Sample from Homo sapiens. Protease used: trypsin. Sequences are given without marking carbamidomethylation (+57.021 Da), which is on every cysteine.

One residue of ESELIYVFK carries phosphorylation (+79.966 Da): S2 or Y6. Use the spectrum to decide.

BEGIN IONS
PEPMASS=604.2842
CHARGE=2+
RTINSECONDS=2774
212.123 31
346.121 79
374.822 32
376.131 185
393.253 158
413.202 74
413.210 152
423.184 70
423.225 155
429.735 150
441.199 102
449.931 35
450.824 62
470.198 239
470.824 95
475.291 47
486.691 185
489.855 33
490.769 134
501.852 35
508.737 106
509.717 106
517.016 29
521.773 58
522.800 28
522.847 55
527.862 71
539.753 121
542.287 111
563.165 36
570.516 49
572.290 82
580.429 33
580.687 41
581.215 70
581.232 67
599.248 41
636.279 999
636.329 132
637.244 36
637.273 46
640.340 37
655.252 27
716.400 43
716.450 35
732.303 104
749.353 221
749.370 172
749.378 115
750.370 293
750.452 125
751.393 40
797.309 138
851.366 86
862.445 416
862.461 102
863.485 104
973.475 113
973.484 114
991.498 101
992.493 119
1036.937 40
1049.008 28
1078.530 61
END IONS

Y6, not S2, is consistent with y4 at 636.279, y5 at 749.370 and y6 at 862.445. Modified at Y6: ESELIY[Phospho]VFK.

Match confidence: 99%
Peak annotations: 346.12 = b3, 393.25 = y3, 441.20 = b4-H2O, 572.29 = b5, 599.25 = internal-ELIY[Phospho], 636.28 = y4, 749.37 = y5, 797.31 = b6-H2O, 862.45 = y6, 973.48 = y7-H2O, 991.50 = y7, 992.49 = y7 iso1, 1078.53 = y8